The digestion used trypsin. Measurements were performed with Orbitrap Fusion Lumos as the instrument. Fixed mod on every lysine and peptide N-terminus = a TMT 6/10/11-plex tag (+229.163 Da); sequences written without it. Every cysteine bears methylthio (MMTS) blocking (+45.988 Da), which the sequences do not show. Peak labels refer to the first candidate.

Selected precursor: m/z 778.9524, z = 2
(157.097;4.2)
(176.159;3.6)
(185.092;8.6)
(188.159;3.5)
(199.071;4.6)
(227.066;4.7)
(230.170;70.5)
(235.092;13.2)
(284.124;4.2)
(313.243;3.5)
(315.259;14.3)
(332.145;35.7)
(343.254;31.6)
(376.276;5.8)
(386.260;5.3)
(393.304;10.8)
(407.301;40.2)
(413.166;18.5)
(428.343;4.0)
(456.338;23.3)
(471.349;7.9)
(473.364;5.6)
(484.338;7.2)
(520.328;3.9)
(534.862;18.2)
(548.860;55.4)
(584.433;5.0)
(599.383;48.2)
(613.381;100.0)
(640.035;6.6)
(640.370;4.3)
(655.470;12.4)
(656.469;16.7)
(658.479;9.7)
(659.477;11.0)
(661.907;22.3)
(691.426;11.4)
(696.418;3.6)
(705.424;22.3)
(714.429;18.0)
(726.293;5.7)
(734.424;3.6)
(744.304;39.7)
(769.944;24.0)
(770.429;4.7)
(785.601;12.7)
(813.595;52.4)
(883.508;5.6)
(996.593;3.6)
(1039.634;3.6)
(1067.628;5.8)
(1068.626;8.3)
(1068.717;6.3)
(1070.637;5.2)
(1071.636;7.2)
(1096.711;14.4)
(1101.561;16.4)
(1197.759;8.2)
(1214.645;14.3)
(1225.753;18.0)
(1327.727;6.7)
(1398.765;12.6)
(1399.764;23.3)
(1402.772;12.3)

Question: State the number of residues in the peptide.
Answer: Number of residues: 10.

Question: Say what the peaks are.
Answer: 235.092 (y2), 332.145 (y3), 744.304 (y7), 1101.561 (y8), 1214.645 (y9), 343.254 (b1), 456.338 (b2), 813.595 (b3), 484.338 (b5^2+), 1096.711 (b6), 548.860 (b6^2+), 1225.753 (b7), 613.381 (b7^2+), 661.907 (b8^2+), 705.424 (b9^2+), 726.293 (y7-H2O), 696.418 (b9-H2O^2+), 315.259 (a1), 428.343 (a2), 785.601 (a3), 1068.717 (a6), 1197.759 (a7), 769.944 (precursor-H2O^2+), 157.097 (int(PS-CO)), 185.092 (int(PS)), 284.124 (int(PGE)), 413.166 (int(PGEE)), 471.349 (int(LK)), 230.170 (cleaved tag)

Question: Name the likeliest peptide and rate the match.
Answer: LLKPGEEPSE
Chance of being right: 99%